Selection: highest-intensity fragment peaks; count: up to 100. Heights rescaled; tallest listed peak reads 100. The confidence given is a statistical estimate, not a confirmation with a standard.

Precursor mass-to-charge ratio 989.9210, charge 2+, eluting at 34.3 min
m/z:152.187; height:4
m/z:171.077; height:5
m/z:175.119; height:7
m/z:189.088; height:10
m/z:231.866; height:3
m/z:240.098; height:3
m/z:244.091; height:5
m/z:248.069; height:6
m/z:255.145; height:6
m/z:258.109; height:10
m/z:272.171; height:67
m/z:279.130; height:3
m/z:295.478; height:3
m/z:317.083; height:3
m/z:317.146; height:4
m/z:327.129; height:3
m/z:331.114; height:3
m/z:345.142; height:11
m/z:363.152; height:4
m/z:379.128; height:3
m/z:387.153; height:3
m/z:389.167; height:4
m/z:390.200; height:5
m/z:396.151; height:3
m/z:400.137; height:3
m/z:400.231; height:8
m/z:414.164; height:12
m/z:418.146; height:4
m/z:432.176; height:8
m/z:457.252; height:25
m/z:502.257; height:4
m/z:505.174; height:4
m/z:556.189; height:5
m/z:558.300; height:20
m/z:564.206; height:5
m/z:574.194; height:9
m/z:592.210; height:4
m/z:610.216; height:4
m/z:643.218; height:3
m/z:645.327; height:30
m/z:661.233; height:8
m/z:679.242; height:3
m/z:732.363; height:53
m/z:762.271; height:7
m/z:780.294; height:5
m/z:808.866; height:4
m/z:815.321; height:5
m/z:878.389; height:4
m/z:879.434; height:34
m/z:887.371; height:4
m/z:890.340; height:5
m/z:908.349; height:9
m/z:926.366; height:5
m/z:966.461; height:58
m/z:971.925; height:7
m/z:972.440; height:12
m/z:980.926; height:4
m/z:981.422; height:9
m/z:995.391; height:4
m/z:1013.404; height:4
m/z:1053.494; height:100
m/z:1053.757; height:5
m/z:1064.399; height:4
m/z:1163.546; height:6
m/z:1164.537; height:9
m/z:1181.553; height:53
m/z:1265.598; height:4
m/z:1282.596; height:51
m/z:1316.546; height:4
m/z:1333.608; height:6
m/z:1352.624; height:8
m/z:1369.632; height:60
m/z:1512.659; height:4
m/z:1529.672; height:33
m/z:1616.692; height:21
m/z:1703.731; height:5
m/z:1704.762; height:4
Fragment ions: b2-H2O = 171.077, y1 = 175.119, b2 = 189.088, int SC[+57.0215] = 248.069, y2-NH3 = 255.145, b3-H2O = 258.109, y2 = 272.171, int STQ = 317.146, b4-H2O = 345.142, b4 = 363.152, y3 = 400.231, b5-H2O = 432.176, y4 = 457.252, y5 = 558.300, b6-H2O = 592.210, b6 = 610.216, y6 = 645.327, b7-H2O = 679.242, y7 = 732.363, b8-H2O = 780.294, y15 2+ = 808.866, y8 = 879.434, y17-NH3 2+ = 887.371, b9-H2O = 908.349, b9 = 926.366, y9 = 966.461, p-H2O 2+ = 980.926, p-NH3 2+ = 981.422, b10-H2O = 995.391, b10 = 1013.404, y10 = 1053.494, y11-H2O = 1163.546, y11-NH3 = 1164.537, y11 = 1181.553, y12-NH3 = 1265.598, y12 = 1282.596, y13-NH3 = 1352.624, y13 = 1369.632, y14-NH3 = 1512.659, y14 = 1529.672, y15 = 1616.692, y16 = 1703.731
Best hit: TSSSSC[+57.0215]STQSSFSSTGQPR, probability 99%
Modified residues: carbamidomethylation on C6
Elemental formula: C76H123N25O35S
Mass error: -3.0 ppm
Intensity explained: 82%
Order not shown by the fragments: T1-S2

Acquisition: Sample organism: Cricetulus griseus. The sample: strain: CHO-K1 (monoclonal antibody producing); material: cells; medium: SFM-II; treatment: 37 °C (no shift). Digestion enzyme: trypsin. Fragment spectra were generated by HCD and measured on Orbitrap Eclipse.